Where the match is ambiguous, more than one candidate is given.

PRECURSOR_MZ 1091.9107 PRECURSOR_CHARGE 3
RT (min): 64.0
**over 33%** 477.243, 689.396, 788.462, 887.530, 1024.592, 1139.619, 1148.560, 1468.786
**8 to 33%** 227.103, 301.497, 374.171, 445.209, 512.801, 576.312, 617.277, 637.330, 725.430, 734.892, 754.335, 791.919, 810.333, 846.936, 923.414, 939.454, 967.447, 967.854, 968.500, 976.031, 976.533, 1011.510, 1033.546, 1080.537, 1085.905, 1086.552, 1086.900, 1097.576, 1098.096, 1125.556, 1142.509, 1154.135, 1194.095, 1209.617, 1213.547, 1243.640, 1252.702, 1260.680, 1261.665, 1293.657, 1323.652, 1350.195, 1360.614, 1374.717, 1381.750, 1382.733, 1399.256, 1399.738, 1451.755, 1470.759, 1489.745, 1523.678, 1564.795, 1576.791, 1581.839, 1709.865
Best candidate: C(pyrocam)KTPFHNVIKDAGIQLSEIDHVVLVGGSTR (70%)
Observed mass: 3272.710 Da
Peaks accounted for: 477.243 y(5) | 512.801 y(10)++ | 576.312 y(6) | 617.277 b(5) | 689.396 y(7) | 734.892 y(14)++ | 754.335 b(6) | 788.462 y(8) | 846.936 b(15)++ | 887.530 y(9) | 939.454 a(8) | 967.447 b(8) | 967.854 y(27)+++ | 976.031 y(19)++ | 976.533 y(19)++ isotope | 1011.510 b(18)++ | 1024.592 y(10) | 1033.546 y(20)++ | 1080.537 b(9) | 1085.905 precursor-H2O+++ | 1125.556 b(20)++ | 1139.619 y(11) | 1154.135 y(22)++ | 1194.095 b(21)++ | 1243.640 b(22)++ | 1252.702 y(12) | 1260.680 y(24)++ | 1323.652 b(11) | 1381.750 y(13) | 1399.256 b(25)++ | 1451.755 y(14)-NH3 | 1468.786 y(14) | 1564.795 b(14) | 1581.839 y(15)

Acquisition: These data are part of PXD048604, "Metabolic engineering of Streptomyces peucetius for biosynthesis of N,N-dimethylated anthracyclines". The sample analysed here came from Streptomyces peucetius subsp. caesius. Digestion was done with trypsin. The instrument in this experiment was Q Exactive HF; ions were fragmented by HCD.